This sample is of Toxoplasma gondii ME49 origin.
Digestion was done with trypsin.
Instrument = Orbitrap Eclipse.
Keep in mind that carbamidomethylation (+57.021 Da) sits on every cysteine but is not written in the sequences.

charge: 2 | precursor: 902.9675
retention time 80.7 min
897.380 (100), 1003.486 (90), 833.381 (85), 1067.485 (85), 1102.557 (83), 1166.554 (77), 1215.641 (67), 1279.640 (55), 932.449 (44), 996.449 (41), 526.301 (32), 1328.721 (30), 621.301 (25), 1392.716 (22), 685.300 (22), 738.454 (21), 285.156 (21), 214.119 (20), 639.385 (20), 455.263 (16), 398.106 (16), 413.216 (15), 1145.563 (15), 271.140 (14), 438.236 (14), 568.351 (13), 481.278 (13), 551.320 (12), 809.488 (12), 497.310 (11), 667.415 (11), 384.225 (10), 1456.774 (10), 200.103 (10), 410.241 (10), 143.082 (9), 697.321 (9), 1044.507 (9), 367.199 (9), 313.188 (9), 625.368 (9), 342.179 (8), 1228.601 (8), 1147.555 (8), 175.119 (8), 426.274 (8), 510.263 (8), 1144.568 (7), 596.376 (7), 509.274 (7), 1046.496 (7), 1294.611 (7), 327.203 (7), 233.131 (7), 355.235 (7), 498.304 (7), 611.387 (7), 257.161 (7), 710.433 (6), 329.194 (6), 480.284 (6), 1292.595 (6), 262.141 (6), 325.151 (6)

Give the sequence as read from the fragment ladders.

Since the precursor at m/z 902.9675 has charge 2+, its neutral mass is 1803.920 Da.

The y ions, taken from the C-terminus, build up from water plus a proton (19.018):
y1 175.119: +156.101 = R
y 685.300: +510.181 = an unread stretch
y 897.380: +212.080 = possibly D + P
y 996.449: +99.069 = V
y 1067.485: +71.036 = A
y 1166.554: +99.069 = V
y 1279.640: +113.086 = L/I
y 1392.716: +113.076 = L/I
Whole peptide (MH+) minus the last y ion: 412.21 = an unread stretch

Reading from the N-terminal end, the b series starts at a proton (1.007):
b2 143.082: +142.075 = perhaps A + A
b3 214.119: +71.037 = A
b4 285.156: +71.037 = A
b5 413.216: +128.060 = Q
b6 526.301: +113.085 = L/I
b7 639.385: +113.084 = L/I
b8 738.454: +99.069 = V
b9 809.488: +71.034 = A

Combined: <gap 142.075>AAQLLVAV<gap 212.080><gap 510.181>R. These steps give only the mass of each gap. Mass does not tell L from I, so L stands for either.

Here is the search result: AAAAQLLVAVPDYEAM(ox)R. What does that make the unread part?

Gap 142.075 -> AA (142.074)
Gap 212.080 -> PD (212.080)
Gap 510.181 -> YEAM(ox) (510.178)
The whole peptide comes to 1803.919 Da, against 1803.920 measured.

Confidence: 0.99
Peak assignments: 175.119 y1+, 685.300 y5+, 897.380 y7+, 996.449 y8+, 1067.485 y9+, 1166.554 y10+, 1279.640 y11+, 1392.716 y12+, 143.082 b2+, 214.119 b3+, 285.156 b4+, 413.216 b5+, 526.301 b6+, 639.385 b7+, 738.454 b8+, 809.488 b9+, 329.194 y3-CH4SO+, 621.301 y5-CH4SO+, 833.381 y7-CH4SO+, 932.449 y8-CH4SO+, 1003.486 y9-CH4SO+, 1102.557 y10-CH4SO+, 1215.641 y11-CH4SO+, 1328.721 y12-CH4SO+, 509.274 b6-NH3+, 257.161 a4+, 498.304 a6+, 611.387 a7+, 200.103 int(AQ), 271.140 int(AAQ), 313.188 int(AQL), 342.179 int(AAAQ), 355.235 int(QLL), 384.225 int(AAQL), 426.274 int(AQLL)